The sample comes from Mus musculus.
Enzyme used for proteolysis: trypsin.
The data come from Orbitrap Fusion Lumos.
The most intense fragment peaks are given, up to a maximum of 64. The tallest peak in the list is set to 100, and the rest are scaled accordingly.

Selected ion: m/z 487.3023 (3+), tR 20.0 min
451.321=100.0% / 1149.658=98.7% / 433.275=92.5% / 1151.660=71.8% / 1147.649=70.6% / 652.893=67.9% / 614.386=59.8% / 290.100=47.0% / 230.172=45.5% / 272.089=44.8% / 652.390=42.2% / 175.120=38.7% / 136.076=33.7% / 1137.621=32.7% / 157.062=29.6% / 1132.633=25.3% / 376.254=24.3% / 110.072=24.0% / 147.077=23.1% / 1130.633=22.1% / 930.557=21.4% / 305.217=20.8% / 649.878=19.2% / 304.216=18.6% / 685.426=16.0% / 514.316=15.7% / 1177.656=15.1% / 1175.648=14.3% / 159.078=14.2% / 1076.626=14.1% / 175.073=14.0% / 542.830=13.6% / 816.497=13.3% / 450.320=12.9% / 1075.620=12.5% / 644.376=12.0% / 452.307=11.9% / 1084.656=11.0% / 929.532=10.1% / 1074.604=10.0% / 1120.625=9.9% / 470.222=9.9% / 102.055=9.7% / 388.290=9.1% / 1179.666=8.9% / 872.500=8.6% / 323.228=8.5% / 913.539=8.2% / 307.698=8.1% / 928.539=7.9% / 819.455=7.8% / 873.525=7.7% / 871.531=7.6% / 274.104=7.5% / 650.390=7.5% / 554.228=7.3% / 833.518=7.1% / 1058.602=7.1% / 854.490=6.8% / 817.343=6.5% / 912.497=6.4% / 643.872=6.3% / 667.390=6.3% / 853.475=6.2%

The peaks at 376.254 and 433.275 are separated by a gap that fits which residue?
The residue matching the gap of 57.021 is glycine (G), residue mass 57.021.

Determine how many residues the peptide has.
It has 8 residues.

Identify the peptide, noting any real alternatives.
(tmtpro)-AGPPPEK(tmtpro)R (prob. 0.99)

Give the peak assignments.
175.120 y1, 304.216 y2++, 833.518 y4, 514.316 y6++, 1084.656 y7, 542.830 y7++, 376.254 b1, 433.275 b2, 853.475 b6, 816.497 y4-NH3, 913.539 y5-NH3, 102.055 Imm-E, 305.217 cleaved tag

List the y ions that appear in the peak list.
y1, y2, y4, y6 and y7.

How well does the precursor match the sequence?
Calculated m/z 487.3007 implies an error of +3.2 ppm.

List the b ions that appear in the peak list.
b1, b2 and b6.

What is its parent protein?
Heterogeneous nuclear ribonucleoprotein U-like protein 1 (Hnrnpul1, Q8VDM6), residues 602 to 609.